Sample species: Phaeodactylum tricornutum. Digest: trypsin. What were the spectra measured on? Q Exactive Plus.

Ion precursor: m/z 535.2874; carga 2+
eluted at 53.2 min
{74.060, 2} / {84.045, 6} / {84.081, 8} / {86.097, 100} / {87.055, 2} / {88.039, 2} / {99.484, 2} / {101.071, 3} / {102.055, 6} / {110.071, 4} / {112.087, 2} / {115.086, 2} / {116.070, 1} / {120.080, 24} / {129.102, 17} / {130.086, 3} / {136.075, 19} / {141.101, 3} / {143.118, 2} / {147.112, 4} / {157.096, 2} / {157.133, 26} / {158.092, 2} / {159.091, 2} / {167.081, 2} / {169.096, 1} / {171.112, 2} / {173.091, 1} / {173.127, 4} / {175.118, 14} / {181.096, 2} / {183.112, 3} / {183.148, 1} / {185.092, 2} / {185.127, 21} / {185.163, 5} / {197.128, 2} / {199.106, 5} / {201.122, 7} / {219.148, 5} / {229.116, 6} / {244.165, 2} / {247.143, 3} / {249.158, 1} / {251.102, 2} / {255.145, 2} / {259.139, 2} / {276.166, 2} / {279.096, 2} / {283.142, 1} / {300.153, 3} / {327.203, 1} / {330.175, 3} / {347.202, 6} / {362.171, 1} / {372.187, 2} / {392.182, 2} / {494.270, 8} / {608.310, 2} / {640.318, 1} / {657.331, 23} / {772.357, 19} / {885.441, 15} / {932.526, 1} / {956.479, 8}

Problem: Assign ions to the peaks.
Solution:
- 175.118: y1
- 276.166: y2
- 347.202: y3
- 494.270: y4
- 657.331: y5
- 772.357: y6
- 885.441: y7
- 956.479: y8
- 185.127: b2
- 158.092: y1-NH3
- 259.139: y2-NH3
- 330.175: y3-NH3
- 157.133: a2
- 173.091: internal-AT
- 201.122: internal-LD-CO
- 229.116: internal-LD
- 251.102: internal-DY-CO
- 279.096: internal-DY
- 300.153: internal-ALD
- 392.182: internal-LDY
- 74.060: immonium T
- 86.097: immonium L/I
- 88.039: immonium D
- 112.087: immonium R-NH3
- 120.080: immonium F
- 136.075: immonium Y

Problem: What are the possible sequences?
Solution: LALDYFATR 0.99

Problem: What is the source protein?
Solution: SET domain-containing protein (PHATRDRAFT_45722, B7FZJ6), residues 540 to 548; it is shared, with other genes numbering 1.

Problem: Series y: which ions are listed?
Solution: y1, y2, y3, y4, y5, y6, y7 and y8.

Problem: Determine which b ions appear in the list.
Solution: b2.

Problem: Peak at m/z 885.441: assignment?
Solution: m/z 885.441 is identified as y7, representing the last 7 residues (LDYFATR), charge 1+.